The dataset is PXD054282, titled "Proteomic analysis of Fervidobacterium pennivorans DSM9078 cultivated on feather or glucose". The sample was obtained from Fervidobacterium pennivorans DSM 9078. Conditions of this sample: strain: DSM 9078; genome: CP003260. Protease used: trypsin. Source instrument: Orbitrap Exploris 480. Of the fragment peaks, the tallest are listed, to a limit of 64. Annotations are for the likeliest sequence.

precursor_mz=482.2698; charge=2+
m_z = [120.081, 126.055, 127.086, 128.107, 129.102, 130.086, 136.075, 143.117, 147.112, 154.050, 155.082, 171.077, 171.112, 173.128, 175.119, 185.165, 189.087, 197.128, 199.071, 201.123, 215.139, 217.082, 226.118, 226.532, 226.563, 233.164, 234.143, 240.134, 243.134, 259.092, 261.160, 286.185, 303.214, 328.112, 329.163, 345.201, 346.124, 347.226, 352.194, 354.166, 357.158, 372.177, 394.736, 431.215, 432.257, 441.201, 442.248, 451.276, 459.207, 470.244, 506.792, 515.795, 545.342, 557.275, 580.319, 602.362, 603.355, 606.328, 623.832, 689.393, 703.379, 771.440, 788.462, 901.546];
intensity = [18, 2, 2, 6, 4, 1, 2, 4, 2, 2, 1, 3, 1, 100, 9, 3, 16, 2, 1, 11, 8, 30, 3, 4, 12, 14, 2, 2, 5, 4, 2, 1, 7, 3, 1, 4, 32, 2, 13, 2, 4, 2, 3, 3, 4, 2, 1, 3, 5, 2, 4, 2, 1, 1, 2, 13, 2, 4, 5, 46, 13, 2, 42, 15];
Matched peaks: y1 (147.11), y2 (234.14), y3 (347.23), y6 (606.33), y7 (703.38), y7^2 (352.19), b2 (261.16), y1-H2O (129.10), y1-NH3 (130.09), a2 (233.16), imm F (120.08)
Call: FLPGAMLSK [probable, 90%]
Modifications: none
Elemental formula: C45H74N10O11S
Calculated mass: 962.5259 Da
Precursor error: -0.9 ppm
Share of listed intensity explained: 14%
Cleavages seen: 5 of 8
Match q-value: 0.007
From protein: Uncharacterized protein (Ferpe_0834, H9UBQ7)
Residues: 49-57
Probably co-isolated: SISEEIVSGIEKR/3 at m/z 482.93, with y1 (175.12), b2 (201.12), y2 (303.21), y3 (432.26), y4 (545.34), y5 (602.36), y6 (689.39), y7 (788.46), y8 (901.55)